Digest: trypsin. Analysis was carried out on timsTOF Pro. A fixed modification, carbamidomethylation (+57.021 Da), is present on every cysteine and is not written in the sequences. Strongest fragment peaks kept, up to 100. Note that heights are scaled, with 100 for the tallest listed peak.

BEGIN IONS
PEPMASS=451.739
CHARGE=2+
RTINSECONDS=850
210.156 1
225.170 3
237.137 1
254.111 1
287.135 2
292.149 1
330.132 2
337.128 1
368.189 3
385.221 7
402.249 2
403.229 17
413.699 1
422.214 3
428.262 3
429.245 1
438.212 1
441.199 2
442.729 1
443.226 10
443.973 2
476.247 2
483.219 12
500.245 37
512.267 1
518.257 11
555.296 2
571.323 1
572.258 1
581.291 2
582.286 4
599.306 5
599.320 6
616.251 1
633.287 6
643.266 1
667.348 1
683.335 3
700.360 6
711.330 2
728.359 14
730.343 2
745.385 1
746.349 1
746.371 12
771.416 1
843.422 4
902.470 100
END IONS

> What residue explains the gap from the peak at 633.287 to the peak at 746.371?
Gap of 113.084 observed, consistent with residue mass 113.084 for leucine or isoleucine (L/I).

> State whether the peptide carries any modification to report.
Negative.

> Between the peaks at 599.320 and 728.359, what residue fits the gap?
The separation is 129.039, consistent with glutamate (E) at residue mass 129.043.

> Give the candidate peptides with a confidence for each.
#1 RLDDVER	99%

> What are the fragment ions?
y2-NH3 = 287.14, int(DDV) = 330.13, b3-NH3 = 368.19, b3 = 385.22, y3 = 403.23, precursor-H2O²⁺ = 442.73, precursor-NH3²⁺ = 443.23, b4-NH3 = 483.22, b4 = 500.25, y4 = 518.26, a5 = 571.32, b5-NH3 = 582.29, b5 = 599.32, y5-NH3 = 616.25, y5 = 633.29, a6 = 700.36, b6-NH3 = 711.33, b6 = 728.36, y6 = 746.37, precursor = 902.47

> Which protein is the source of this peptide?
Glutathione S-transferase (CCNA_03068, A0A0H3CAN7), residues 133 to 139.

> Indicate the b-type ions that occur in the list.
b3, b4, b5 and b6.

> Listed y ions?
y3, y4, y5 and y6.

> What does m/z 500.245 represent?
m/z 500.245 = b4; the first 4 residues (RLDD), charge 1+.